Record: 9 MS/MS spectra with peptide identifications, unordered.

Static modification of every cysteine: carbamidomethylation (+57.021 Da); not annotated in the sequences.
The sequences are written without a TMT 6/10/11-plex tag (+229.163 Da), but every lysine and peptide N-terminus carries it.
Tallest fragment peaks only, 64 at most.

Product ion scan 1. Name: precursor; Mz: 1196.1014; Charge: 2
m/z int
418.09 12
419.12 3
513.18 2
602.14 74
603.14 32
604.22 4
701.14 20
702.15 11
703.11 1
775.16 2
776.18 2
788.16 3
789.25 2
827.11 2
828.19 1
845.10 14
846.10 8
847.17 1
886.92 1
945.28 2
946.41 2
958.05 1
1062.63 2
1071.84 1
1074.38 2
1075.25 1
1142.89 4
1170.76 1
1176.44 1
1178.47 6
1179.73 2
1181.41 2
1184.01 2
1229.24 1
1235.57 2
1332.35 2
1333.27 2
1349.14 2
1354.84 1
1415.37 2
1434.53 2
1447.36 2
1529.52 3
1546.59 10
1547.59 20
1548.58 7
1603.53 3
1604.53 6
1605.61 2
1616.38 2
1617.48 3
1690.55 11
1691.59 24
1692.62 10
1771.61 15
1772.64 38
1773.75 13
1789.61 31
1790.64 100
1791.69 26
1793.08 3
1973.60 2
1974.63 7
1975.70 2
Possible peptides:
- FADVLGLEEETLGSVPSPACA (confidence 99%)
PTMs: only the fixed ones; Mass error: +0.2 ppm; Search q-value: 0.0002; Protein: Ubiquitin carboxyl-terminal hydrolase isozyme L1 (Uchl1, Q9R0P9)
Fragment matches: 602.14 = y6, 603.14 = y6 isotope, 1789.61 = b15, 701.14 = y7, 1771.61 = b15-H2O, 845.10 = y9, 418.09 = y4, 1690.55 = b14, 702.15 = y7 isotope, 1546.59 = b12, 846.10 = y9 isotope, 1529.52 = b12-NH3, 1603.53 = b13, 419.12 = y4 isotope, 788.16 = y8, 775.16 = b5, 945.28 = b7, 827.11 = y9-H2O, 828.19 = y9-H2O isotope

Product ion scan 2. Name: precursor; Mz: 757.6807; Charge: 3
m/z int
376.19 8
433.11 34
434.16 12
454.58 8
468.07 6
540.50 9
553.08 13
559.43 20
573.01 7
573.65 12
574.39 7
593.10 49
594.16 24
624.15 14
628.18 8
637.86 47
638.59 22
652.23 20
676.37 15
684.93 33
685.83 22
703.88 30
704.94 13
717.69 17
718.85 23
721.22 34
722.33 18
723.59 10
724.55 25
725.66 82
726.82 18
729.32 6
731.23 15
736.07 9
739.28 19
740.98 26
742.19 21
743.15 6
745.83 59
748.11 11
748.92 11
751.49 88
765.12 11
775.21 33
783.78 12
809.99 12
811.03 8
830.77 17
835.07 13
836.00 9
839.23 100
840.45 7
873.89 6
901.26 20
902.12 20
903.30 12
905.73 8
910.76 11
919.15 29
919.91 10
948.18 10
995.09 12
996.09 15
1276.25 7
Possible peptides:
- THTGDCPFECNQCGK isolated at M+2 (confidence 99%)
PTMs: only the fixed ones; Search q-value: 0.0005; Protein: Zinc finger protein 37 (Zfp37, P17141)
Fragment matches: 839.23 = b12^2+, 593.10 = y3, 637.86 = b9^2+, 433.11 = y2, 721.22 = y4, 775.21 = b11^2+, 684.93 = y9^2+, 594.16 = y3 isotope, 901.26 = b6 or y13^2+, 722.33 = y4 isotope, 717.69 = b10^2+, 434.16 = y2 isotope, 573.65 = b8^2+, 765.12 = y10^2+, 376.19 = y1, 468.07 = b2

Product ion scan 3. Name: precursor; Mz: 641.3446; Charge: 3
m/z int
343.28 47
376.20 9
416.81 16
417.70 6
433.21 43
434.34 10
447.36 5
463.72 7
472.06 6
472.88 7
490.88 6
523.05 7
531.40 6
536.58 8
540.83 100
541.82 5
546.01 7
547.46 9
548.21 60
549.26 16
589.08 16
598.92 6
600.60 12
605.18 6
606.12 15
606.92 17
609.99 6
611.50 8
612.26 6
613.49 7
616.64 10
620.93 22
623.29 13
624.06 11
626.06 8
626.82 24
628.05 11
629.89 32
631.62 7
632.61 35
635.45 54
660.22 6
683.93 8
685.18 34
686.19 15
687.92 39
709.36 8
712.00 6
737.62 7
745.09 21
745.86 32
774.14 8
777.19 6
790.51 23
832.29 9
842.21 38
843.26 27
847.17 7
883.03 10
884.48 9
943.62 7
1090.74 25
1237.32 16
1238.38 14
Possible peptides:
- IWTPDTFFHN(+0.98)GK (confidence 98%)
PTMs: deamidation on N10; Mass error: -1.0 ppm; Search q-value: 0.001
Fragment matches: 540.83 = y7^2+, 548.21 = y3, 635.45 = precursor-H2O^3+, 343.28 = b1 or y4^2+, 433.21 = y2, 687.92 = b9^2+, 842.21 = b5, 685.18 = y4, 745.86 = b10^2+, 790.51 = y11^2+, 416.81 = y5^2+, 549.26 = y3 isotope, 1237.32 = b8, 686.19 = y4 isotope, 1238.38 = b8 isotope, 434.34 = y2 isotope, 832.29 = y5, 376.20 = y1, 709.36 = b4-H2O, 472.06 = b6^2+

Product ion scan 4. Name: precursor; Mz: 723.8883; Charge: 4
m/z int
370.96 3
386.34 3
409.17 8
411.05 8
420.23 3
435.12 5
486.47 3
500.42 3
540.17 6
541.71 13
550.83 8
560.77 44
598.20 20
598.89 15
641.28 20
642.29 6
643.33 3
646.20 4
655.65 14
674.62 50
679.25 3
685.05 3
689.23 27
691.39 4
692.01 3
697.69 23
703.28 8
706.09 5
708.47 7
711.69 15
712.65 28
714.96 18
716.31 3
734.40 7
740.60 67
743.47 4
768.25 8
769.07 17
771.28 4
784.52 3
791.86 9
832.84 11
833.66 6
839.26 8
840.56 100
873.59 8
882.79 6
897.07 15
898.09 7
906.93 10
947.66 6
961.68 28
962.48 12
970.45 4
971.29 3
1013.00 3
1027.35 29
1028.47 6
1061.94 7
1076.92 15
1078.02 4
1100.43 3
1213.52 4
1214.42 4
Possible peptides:
- RGTYLPQTYIIQEEMVVTEHVR isolated at M+1 (confidence 99%)
PTMs: only the fixed ones; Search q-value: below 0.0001; Protein: Integral membrane protein 2C (Itm2c, Q91VK4)
Fragment matches: 740.60 = y6, 961.68 = b14^2+, 641.28 = y5, 897.07 = b13^2+, 1076.92 = b16^2+, 655.65 = b9^2+, 832.84 = b12^2+, 791.86 = y13^2+, 768.25 = b11^2+, 411.05 = y3 or b5^2+, 642.29 = y5 isotope, 540.17 = y4, 970.45 = y8, 386.34 = b1

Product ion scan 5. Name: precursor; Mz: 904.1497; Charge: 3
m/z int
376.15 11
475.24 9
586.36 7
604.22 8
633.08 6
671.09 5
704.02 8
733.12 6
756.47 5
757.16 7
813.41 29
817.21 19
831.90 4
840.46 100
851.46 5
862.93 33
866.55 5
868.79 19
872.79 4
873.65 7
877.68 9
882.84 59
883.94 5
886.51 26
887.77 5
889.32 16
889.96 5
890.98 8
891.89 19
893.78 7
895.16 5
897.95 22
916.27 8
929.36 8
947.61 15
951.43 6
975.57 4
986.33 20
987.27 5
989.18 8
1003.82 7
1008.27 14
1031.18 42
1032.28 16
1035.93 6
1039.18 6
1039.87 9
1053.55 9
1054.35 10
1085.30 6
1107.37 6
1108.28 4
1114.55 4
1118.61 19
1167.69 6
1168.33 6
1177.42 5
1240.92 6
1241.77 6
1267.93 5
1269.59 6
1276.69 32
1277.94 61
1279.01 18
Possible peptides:
- GGCEAIVDTGTSLLVGPVEEVK, carrying a sodium ion in place of a proton (+21.982 Da) at an undetermined site (confidence 90%)
Fragment matches: 862.93 = b15^2+, 813.41 = b14^2+, 897.95 = y15^2+, 986.33 = y7, 817.21 = b6, 1118.61 = b20^2+, 891.89 = b16^2+, 889.32 = y15-NH3^2+ or y15-H2O^2+, 947.61 = y16^2+, 376.15 = y1, 1054.35 = b19^2+, 1039.87 = y18^2+, 1053.55 = b8, 475.24 = y2, 704.02 = b5, 916.27 = b7, 604.22 = y3, 929.36 = y6, 586.36 = y3-H2O, 633.08 = b4, 987.27 = y7 isotope

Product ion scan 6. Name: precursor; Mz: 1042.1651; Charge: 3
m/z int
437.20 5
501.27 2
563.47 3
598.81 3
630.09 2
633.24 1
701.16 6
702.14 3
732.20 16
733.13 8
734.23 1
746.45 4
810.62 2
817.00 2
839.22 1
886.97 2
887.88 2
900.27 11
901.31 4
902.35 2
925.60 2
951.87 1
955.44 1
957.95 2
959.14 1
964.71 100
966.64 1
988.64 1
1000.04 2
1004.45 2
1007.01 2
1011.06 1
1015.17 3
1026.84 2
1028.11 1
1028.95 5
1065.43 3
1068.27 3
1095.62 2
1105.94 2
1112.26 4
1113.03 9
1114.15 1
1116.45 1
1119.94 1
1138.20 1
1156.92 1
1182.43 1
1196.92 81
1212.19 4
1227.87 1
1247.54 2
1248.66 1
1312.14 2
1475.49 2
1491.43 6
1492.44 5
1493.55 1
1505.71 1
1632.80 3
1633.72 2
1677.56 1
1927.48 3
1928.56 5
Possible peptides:
- M(+15.99)GQAVPAPAGAPPGGQPDYSAAWAEYYR isolated at M+1 (confidence 99%)
PTMs: oxidation on M1; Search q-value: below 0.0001; Protein: Far upstream element-binding protein 1 (Fubp1, Q91WJ8)
Fragment matches: 964.71 = y17^2+, 1196.92 = y23^2+, 732.20 = b5, 900.27 = b7, 733.13 = b5 isotope, 701.16 = y5, 1491.43 = y12, 1492.44 = y12 isotope, 1112.26 = y21^2+, 901.31 = b7 isotope, 1212.19 = b23^2+, 746.45 = y12^2+, 1632.80 = b16, 598.81 = b11^2+, 702.14 = y5 isotope, 1068.27 = b9, 1927.48 = y17, 1000.04 = y18^2+, 630.09 = y4, 1633.72 = b16 isotope

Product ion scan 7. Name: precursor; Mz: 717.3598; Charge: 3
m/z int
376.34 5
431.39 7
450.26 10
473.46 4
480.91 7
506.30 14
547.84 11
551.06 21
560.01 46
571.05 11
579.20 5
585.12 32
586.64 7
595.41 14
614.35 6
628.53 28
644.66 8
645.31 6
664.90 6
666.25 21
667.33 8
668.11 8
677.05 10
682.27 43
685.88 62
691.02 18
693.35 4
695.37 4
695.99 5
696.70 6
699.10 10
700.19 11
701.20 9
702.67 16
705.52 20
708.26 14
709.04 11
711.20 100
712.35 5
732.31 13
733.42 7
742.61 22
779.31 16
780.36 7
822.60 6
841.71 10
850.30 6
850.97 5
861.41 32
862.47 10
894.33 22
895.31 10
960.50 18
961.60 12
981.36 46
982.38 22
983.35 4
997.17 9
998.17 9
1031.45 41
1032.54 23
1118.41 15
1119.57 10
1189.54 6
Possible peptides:
- YLPEEVAHSDISETSSR isolated at M+1 (confidence 99%)
PTMs: only the fixed ones; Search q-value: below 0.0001; Protein: Glutamate receptor ionotropic, NMDA 2A (Grin2a, P35436)
Fragment matches: 711.20 = precursor-H2O^3+, 685.88 = b10^2+, 560.01 = y10^2+, 981.36 = y9, 1031.45 = b7, 861.41 = b5, 585.12 = b8^2+, 628.53 = b9^2+, 1032.54 = b7 isotope, 894.33 = y8, 982.38 = y9 isotope, 742.61 = b11^2+, 666.25 = y6, 960.50 = b6, 779.31 = y7, 1118.41 = y10, 595.41 = y11^2+, 506.30 = b2, 732.31 = b4, 961.60 = b6 isotope, 862.47 = b5 isotope, 895.31 = y8 isotope, 450.26 = y4, 1119.57 = y10 isotope, 667.33 = y6 isotope, 644.66 = y12^2+, 780.36 = y7 isotope, 822.60 = y15^2+, 850.30 = b13^2+, 1189.54 = y11, 579.20 = y5

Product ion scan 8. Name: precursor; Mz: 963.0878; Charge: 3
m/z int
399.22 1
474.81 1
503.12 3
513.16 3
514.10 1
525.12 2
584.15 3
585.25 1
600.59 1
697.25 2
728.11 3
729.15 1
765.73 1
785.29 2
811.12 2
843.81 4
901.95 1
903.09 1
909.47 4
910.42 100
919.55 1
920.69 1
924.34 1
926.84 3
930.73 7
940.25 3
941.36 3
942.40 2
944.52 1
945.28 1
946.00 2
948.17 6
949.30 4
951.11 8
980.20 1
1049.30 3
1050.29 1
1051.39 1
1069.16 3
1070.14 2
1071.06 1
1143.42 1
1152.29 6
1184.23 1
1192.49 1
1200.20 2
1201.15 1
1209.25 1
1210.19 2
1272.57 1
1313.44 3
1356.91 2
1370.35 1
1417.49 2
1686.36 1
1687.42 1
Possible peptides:
- ICPQGYTCCTSEMEENLANHSR isolated at M+1 (confidence 99%)
PTMs: only the fixed ones; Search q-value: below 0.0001; Protein: Glypican-1 (Gpc1, Q9QZF2)
Fragment matches: 910.42 = y15-H2O^2+, 1152.29 = b17^2+, 948.17 = b6, 909.47 = b13^2+, 843.81 = b12^2+, 949.30 = b6 isotope, 584.15 = y5, 513.16 = y4, 1049.30 = b7, 1313.44 = b20^2+, 728.11 = b4, 940.25 = y8, 503.12 = b2, 1069.16 = y9, 811.12 = y7, 697.25 = y6, 785.29 = b5, 1200.20 = y10, 1070.14 = y9 isotope, 1050.29 = b7 isotope, 1201.15 = y10 isotope, 585.25 = y5 isotope, 729.15 = b4 isotope, 514.10 = y4 isotope

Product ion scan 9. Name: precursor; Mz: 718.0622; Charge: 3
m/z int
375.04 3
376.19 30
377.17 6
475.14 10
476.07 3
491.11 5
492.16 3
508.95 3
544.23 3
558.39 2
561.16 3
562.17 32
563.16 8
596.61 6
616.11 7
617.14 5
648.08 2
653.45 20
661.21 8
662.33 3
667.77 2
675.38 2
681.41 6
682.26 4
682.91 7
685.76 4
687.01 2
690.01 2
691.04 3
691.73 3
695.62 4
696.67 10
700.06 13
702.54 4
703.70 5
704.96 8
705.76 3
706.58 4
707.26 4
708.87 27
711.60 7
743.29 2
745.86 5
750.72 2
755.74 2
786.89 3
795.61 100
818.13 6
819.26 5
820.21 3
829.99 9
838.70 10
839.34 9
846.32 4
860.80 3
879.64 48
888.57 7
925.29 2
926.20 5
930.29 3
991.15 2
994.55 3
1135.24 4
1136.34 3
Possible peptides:
- ENGDYLDVGIGQVSVK isolated at M+1 (confidence 99%)
PTMs: only the fixed ones; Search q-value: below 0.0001; Protein: Triacylglycerol hydrolase DDHD2 (Ddhd2, Q80Y98)
Fragment matches: 795.61 = b13^2+, 879.64 = b15-H2O^2+, 562.17 = y3, 376.19 = y1, 653.45 = b10^2+, 838.70 = b14^2+, 475.14 = y2, 829.99 = b14-H2O^2+, 563.16 = y3 isotope, 661.21 = y4, 377.17 = y1 isotope, 1135.24 = b8, 846.32 = y6, 544.23 = y3-H2O, 662.33 = y4 isotope, 476.07 = y2 isotope, 1136.34 = b8 isotope, 558.39 = y9^2+

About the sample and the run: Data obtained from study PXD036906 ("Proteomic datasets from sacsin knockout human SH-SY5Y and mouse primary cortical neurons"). Sample: Mus musculus. Protein cleavage by trypsin. The technique used to fragment the peptides was CID. Expect fragment mass errors of up to 0.5 m/z.